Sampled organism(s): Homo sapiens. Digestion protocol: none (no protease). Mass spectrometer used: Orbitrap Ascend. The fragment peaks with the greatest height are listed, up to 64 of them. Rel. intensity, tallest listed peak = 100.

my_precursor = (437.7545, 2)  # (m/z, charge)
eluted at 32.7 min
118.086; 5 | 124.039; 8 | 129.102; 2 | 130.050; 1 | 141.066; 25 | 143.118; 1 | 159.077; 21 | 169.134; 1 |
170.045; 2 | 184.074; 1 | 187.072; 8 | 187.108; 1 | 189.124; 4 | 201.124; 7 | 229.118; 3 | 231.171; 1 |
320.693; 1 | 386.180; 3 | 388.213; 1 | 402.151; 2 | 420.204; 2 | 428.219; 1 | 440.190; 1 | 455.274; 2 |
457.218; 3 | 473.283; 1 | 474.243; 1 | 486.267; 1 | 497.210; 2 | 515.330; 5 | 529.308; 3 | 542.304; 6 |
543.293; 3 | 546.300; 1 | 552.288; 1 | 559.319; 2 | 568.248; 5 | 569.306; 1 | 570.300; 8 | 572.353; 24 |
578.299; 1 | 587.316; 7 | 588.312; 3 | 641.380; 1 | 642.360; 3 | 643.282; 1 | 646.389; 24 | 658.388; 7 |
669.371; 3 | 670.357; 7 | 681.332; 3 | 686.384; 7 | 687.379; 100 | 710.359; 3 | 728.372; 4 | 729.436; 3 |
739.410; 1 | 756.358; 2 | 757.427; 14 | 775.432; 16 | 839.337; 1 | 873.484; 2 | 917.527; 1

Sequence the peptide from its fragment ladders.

Since the precursor at m/z 437.7545 has charge 2+, its neutral mass is 873.494 Da.

y ions in order from the C-terminus, measured from water plus a proton (19.018):
y1 118.086: +99.068 = V
y2 189.124: +71.038 = A
y? 646.389: +457.265 = residues not identified by this step
y? 775.432: +129.043 = E
Difference between MH+ and the last y ion: 99.07 = V

b series | from N-terminus | start H+ (1.007):
b2 229.118: +228.111 = a gap (could be D + L/I, or E + V, or M + P, in either order)
b4 486.267: +257.149 = a gap (could be E + K, or R + T, in either order)
b5 587.316: +101.049 = T
b6 686.384: +99.068 = V
b7 757.427: +71.043 = A
Gap between the last b ion and the whole peptide (MH+, less water): 99.06 = V

That gives VE<gap 257.149>TVAV; these steps do not settle the rest.

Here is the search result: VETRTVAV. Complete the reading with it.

257.149 = TR (calculated 257.149)
Peptide mass: 873.492 Da (calculated).

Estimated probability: 99%
Fragment annotation: y1 118.086 | y2 189.124 | y6 646.389 | y7 775.432 | b2 229.118 | b4 486.267 | b5 587.316 | b6 686.384 | b7 757.427 | b5-H2O 569.306 | b7-H2O 739.410 | a2 201.124 | a5 559.319 | a6 658.388